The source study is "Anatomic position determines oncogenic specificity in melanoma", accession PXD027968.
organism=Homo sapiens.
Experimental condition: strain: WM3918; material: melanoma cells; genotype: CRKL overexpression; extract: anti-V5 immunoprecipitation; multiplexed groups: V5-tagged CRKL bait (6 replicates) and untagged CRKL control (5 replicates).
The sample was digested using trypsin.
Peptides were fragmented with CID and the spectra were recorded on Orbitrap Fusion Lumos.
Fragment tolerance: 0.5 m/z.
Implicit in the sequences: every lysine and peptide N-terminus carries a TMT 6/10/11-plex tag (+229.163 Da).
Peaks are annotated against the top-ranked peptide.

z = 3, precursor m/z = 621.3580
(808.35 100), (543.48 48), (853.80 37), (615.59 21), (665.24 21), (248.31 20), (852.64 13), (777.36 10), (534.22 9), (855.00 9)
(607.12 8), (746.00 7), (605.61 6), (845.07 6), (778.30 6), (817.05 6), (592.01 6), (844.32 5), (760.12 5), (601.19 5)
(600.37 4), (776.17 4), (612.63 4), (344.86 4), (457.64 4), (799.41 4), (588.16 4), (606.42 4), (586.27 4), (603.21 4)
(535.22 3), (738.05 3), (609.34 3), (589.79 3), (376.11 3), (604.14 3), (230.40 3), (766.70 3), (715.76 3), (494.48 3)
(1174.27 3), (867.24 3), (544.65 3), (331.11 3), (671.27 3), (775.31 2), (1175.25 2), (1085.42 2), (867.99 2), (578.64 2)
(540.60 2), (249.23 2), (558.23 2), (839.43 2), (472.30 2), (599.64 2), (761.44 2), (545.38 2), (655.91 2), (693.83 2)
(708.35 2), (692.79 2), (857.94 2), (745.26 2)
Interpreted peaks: b1 = 331.11, y3 = 534.22, y3 iso1 = 535.22, b6++ = 543.48, b7++ = 607.12, precursor-H2O+++ = 615.59, b8++ = 665.24, y10++ = 766.70, y5 = 777.36, y5 iso1 = 778.30
Suggested sequence: TKPQGDQDTGK (0.99)
Modifications: only the fixed ones; Theoretical neutral mass: 1861.0514 Da; Intensity explained: 28%; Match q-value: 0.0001; Observed mass: 1861.052 Da; Order not fixed by the main ion series: K2-D6, T9-K11